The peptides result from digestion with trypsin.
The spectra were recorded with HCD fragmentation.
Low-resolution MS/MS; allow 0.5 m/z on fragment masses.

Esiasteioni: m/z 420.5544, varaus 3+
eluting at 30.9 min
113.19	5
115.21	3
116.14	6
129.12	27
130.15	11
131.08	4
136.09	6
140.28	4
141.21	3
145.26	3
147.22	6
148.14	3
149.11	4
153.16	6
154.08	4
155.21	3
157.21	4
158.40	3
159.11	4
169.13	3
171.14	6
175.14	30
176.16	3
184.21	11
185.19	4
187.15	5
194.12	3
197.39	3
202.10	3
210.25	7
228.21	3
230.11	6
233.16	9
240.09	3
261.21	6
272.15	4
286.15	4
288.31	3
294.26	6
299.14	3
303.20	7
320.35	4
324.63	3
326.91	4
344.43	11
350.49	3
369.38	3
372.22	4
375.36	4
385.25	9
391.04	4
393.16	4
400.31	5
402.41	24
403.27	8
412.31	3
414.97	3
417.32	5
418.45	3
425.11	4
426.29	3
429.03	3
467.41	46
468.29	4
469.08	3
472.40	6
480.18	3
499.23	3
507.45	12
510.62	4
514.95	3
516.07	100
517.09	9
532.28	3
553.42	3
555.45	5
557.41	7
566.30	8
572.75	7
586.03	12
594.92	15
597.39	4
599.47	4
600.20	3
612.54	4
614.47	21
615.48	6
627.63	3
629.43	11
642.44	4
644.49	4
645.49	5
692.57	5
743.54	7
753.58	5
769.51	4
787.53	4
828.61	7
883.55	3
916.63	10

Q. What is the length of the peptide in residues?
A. Peptide length = 11 residues.

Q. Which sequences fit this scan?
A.
- AGTPYRPDNLR: very high

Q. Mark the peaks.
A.
129.12 → b2
136.09 → imm(Y)
175.14 → y1
230.11 → b3
288.31 → y2
344.43 → y8^3+
385.25 → y3-NH3
402.41 → y3
403.27 → y3 13C
467.41 → y7^2+
516.07 → y8^2+
586.03 → y10-H2O^2+
594.92 → y10^2+
614.47 → y5
615.48 → y5 13C
629.43 → b6-NH3
743.54 → b7
916.63 → y7-NH3

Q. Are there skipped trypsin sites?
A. The peptide contains none.

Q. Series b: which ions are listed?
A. b2, b3 and b7.

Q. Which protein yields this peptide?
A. Integrase, putative (DR_0513, Q9RX02), residues 312 to 322.